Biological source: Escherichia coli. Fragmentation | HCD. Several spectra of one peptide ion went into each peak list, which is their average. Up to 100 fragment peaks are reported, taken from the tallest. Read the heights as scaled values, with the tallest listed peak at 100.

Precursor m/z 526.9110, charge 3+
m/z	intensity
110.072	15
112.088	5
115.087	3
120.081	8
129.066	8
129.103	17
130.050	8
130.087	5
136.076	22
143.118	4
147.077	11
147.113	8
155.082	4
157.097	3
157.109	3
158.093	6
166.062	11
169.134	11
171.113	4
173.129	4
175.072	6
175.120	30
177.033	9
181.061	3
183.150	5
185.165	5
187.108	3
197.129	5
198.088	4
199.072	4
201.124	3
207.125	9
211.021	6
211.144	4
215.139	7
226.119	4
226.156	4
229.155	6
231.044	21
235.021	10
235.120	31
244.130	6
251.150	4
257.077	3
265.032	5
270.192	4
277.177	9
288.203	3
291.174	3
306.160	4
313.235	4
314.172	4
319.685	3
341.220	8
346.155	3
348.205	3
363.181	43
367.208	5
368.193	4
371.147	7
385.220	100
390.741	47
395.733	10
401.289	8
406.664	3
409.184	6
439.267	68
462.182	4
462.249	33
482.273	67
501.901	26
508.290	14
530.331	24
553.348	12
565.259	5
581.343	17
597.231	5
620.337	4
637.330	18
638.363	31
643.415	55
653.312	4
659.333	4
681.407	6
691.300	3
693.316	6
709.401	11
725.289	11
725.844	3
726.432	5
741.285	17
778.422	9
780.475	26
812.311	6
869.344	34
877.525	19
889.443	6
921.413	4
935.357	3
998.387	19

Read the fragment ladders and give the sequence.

Charge 3+ and m/z 526.9110 put the neutral mass of the precursor at 1577.711 Da.

y series, C-terminal end first, starting from the mass of water plus a proton (19.018):
y1 175.120: +156.102 = R
y2 306.160: +131.040 = M
y3 363.181: +57.021 = G
y4 462.249: +99.068 = V
y? 998.387: +536.138 = a stretch of undetermined residues
The gap from the last y ion to the whole peptide (MH+) is 580.33, which corresponds to a stretch of undetermined residues

From a start of one proton (1.007), the b ions read from the N-terminal end:
b2 270.192: +269.185 = a gap consistent with L/I + R
b3 385.220: +115.028 = D
b4 482.273: +97.053 = P
b5 581.343: +99.070 = V
b6 638.363: +57.020 = G
b7 709.401: +71.038 = A

Joining the ladders at b 709.401 and y 462.249: 408.08 = C(+305.07)

Putting the steps together: [gap 269.185]DPVGAC[Glutathione]VGMR. This is not a full sequence.

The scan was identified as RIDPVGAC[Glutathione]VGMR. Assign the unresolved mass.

269.185 Da is RI, whose residues add up to 269.185.
Total: 1577.711 Da calculated, 1577.711 Da from the precursor.

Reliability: 99%
Peak assignments:
* 175.120 = y1+
* 306.160 = y2+
* 363.181 = y3+
* 462.249 = y4+
* 998.387 = y7+
* 270.192 = b2+
* 385.220 = b3+
* 482.273 = b4+
* 581.343 = b5+
* 291.174 = b5++
* 638.363 = b6+
* 319.685 = b6++
* 709.401 = b7+
* 157.109 = y1-H2O+
* 158.093 = y1-NH3+
* 346.155 = y3-NH3+
* 367.208 = b3-H2O+
* 368.193 = b3-NH3+
* 553.348 = a5+
* 681.407 = a7+
* 112.088 = imm. R-NH3